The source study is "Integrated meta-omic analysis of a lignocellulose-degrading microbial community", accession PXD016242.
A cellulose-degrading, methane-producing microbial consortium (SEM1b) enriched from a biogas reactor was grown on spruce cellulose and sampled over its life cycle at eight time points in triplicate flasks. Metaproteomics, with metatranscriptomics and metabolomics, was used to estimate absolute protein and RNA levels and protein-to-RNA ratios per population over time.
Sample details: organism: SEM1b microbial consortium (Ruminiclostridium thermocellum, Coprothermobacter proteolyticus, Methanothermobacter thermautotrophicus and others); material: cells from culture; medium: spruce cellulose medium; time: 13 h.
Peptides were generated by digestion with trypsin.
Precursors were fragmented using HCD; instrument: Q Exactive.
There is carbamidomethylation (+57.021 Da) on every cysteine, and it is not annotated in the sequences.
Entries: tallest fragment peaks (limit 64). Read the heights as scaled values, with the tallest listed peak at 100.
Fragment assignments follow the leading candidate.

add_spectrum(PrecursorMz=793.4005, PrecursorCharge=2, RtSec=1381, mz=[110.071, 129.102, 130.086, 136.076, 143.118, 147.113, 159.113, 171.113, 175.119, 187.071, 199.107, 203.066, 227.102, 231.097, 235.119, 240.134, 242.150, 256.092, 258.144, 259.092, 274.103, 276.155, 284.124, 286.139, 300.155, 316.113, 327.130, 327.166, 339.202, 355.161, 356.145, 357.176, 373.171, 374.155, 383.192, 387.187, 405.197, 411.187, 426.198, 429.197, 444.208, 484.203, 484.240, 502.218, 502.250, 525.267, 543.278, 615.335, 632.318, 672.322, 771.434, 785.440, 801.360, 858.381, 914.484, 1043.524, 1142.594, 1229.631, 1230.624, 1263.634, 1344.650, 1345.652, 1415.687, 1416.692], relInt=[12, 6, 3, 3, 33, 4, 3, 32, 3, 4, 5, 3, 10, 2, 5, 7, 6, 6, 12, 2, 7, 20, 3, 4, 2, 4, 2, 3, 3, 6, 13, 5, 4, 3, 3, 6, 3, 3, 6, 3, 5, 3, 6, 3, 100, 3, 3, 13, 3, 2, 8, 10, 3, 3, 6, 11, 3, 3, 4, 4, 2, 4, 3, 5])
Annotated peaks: y1-H2O at 129.102, y1-NH3 at 130.086, a2 at 143.118, y1 at 147.113, b2 at 171.113, AD internal at 187.071, PE-CO internal at 199.107, DS internal at 203.066, PE internal at 227.102, EE-CO internal at 231.097, b3 at 242.150, ADS-H2O internal at 256.092, y2-H2O at 258.144, EE internal at 259.092, ADS internal at 274.103, y2 at 276.155, VAD internal at 286.139, EGI internal at 300.155, EEG internal at 316.113, PEE internal at 356.145, b4 at 357.176, VADS internal at 373.171, y3-H2O at 387.187, y3 at 405.197, b5-H2O at 426.198, EEGI internal at 429.197, b5 at 444.208, y4-H2O at 484.240, y4 at 502.250, b6-H2O at 525.267, b6 at 543.278, y5 at 615.335, b7 at 672.322, y7 at 785.440, b8 at 801.360, b9 at 858.381, y8 at 914.484, y9 at 1043.524, y10 at 1142.594, y11 at 1229.631, y11 M+1 at 1230.624, y12 at 1344.650, y12 M+1 at 1345.652, y13 at 1415.687, y13 M+1 at 1416.692
Best candidate: AVADSVEEGIIPEEK, probability 99%
Modifications: none
Calculated monoisotopic mass: 1584.7883 Da
Precursor mass error: -1.2 ppm
Bond coverage: 13 of 14
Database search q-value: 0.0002
Taxon: Methanothermobacter thermautotrophicus